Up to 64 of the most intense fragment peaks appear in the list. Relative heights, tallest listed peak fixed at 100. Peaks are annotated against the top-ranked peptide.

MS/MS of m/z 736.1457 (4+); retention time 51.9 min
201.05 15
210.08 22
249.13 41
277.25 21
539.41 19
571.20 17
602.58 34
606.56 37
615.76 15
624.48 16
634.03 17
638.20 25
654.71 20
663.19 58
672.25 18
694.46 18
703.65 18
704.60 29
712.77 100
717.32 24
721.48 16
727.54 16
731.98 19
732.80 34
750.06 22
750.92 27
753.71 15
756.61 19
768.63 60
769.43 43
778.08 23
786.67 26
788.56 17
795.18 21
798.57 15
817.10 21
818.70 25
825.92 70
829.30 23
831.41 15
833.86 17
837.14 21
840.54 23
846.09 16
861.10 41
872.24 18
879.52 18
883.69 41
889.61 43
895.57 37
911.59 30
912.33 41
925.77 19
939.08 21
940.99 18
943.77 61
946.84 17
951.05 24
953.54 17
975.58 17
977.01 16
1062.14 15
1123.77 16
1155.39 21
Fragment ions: {"712.77": "y13++", "825.92": "y15++", "943.77": "y26+++", "768.63": "y14++ or b21+++", "663.19": "y12++", "889.61": "y25+++", "861.10": "y16++", "249.13": "a2+", "606.56": "y11++", "911.59": "y17++", "750.92": "b14-H2O++", "638.20": "y6+", "1155.39": "y22++", "277.25": "b2+", "539.41": "y5+", "731.98": "prec-H2O++++", "703.65": "b13++ or y13-H2O++", "694.46": "b13-H2O++", "1062.14": "y20++"}
Top hit: IYEKVGEATETALIVLAEKMNVFGTSK, 0.99
Mods: none
Monoisotopic mass: 2940.5518 Da
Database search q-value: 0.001
From protein: Calcium-transporting ATPase (sca-1, G5EEK8)
Organism: Caenorhabditis elegans
Measured neutral mass: 2940.554 Da
Order not shown by the fragments: E3-V5, G6-E7, A8-E10, A17-N21, F23-K27

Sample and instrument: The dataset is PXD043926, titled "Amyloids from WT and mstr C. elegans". Material from Caenorhabditis elegans was analysed. Sample details: strain: N2; genotype: wild type; material: whole worms; time: young adult; extract: amyloid enrichment (water-recovered, NaCl-precipitated insoluble fraction). Digestion: trypsin. Fragmentation by HCD; spectra measured on Orbitrap Fusion Lumos. Expect fragment mass errors of up to 0.5 m/z.